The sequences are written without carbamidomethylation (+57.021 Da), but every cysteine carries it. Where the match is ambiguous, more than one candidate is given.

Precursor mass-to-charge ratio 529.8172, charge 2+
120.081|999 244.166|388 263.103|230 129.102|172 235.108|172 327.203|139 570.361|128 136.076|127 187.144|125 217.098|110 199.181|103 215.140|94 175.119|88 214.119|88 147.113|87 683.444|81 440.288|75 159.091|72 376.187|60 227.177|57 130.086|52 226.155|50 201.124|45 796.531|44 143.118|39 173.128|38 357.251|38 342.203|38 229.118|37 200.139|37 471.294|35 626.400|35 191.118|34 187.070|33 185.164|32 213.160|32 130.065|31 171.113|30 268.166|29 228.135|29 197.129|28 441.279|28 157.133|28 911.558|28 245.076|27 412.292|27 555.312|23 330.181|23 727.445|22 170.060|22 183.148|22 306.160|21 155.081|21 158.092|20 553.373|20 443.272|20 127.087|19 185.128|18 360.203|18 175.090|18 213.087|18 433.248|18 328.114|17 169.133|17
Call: FDLIVNIPK (confident)
Chemical formula: C51H83N11O13 | Precursor error: +2.5 ppm | Intensity explained: 70% | Backbone bonds with an ion: 8 of 8 | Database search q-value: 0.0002
What each peak is:
mz,ion
147.113,y1+
244.166,y2+
357.251,y3+
471.294,y4+
570.361,y5+
683.444,y6+
796.531,y7+
911.558,y8+
263.103,b2+
376.187,b3+
129.102,y1-H2O+
130.086,y1-NH3+
226.155,y2-H2O+
235.108,a2+
185.164,internal-IV-CO
199.181,internal-LI-CO
200.139,internal-NI-CO
201.124,internal-DL-CO
213.160,internal-IV
214.119,internal-VN
227.177,internal-LI
228.135,internal-NI
229.118,internal-DL
327.203,internal-IVN
342.203,internal-DLI
440.288,internal-LIVN
120.081,imm. F

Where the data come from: Digestion enzyme: trypsin. MS2 spectra: HCD, acquired on Q Exactive HF.